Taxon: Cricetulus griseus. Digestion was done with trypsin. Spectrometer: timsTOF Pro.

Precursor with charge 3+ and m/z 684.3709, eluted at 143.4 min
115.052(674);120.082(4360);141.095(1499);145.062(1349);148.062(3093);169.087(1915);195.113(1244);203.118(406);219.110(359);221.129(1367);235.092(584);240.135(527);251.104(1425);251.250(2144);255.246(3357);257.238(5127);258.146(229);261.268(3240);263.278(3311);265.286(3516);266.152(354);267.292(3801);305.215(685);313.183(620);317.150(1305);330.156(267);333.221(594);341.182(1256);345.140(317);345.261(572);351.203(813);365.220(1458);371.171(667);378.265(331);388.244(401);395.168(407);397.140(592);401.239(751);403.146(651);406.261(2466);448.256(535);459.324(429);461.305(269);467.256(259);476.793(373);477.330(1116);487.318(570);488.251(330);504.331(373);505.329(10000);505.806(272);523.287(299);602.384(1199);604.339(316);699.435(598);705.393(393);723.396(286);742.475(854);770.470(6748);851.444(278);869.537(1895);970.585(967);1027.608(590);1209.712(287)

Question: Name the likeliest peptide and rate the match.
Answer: (+304.21)-TVPPAVTGVTFLSGGQSE - confident, 99%

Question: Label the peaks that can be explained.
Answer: 120.082 = imm. F; 145.062 = int. SG; 148.062 = y_1; 195.113 = int. PP; 235.092 = y_2; 240.135 = int. VTG-H2O; 258.146 = int. VTG; 305.215 = cleaved tag; 345.140 = y_3-H2O; 365.220 = int. VPPA; 378.265 = a_1; 403.146 = y_4-NH3; 406.261 = b_1; 477.330 = a_2; 487.318 = b_2-H2O; 505.329 = b_2; 523.287 = int. PPAVTG; 602.384 = b_3; 699.435 = b_4; 742.475 = a_5; 770.470 = b_5; 869.537 = b_6; 970.585 = b_7; 1027.608 = b_8; 1209.712 = b_10-H2O